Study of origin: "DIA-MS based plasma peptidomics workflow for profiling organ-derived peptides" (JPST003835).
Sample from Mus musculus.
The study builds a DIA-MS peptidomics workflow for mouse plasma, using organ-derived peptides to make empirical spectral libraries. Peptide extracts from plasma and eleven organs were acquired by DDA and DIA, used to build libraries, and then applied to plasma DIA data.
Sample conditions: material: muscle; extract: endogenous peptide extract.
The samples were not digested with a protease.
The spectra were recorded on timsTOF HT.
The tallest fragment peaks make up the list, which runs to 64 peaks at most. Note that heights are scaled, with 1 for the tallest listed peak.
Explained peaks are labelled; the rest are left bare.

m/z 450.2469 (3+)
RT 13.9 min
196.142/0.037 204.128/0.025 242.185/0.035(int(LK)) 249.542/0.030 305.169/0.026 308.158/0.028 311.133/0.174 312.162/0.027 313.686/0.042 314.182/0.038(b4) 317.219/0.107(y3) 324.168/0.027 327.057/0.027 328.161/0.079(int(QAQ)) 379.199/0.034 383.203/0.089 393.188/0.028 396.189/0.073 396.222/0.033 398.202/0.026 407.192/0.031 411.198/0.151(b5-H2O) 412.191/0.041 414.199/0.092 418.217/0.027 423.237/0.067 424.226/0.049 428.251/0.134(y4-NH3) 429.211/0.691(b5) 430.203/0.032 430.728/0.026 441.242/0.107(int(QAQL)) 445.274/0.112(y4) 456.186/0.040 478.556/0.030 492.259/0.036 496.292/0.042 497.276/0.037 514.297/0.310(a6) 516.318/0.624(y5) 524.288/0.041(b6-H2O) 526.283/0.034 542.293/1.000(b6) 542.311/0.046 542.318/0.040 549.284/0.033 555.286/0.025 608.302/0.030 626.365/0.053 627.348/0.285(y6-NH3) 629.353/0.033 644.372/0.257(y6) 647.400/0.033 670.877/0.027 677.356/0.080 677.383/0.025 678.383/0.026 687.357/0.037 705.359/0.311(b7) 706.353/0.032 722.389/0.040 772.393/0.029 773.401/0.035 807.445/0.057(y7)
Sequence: KGGADLYQAQLKG (0.99)
Modified residues: none
Elemental formula: C59H97N17O19
Monoisotopic mass: 1347.7147 Da
Mass error: +3.1 ppm
Explained intensity: 69%
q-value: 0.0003
Organism: Mus musculus
Precursor neutral mass: 1347.719 Da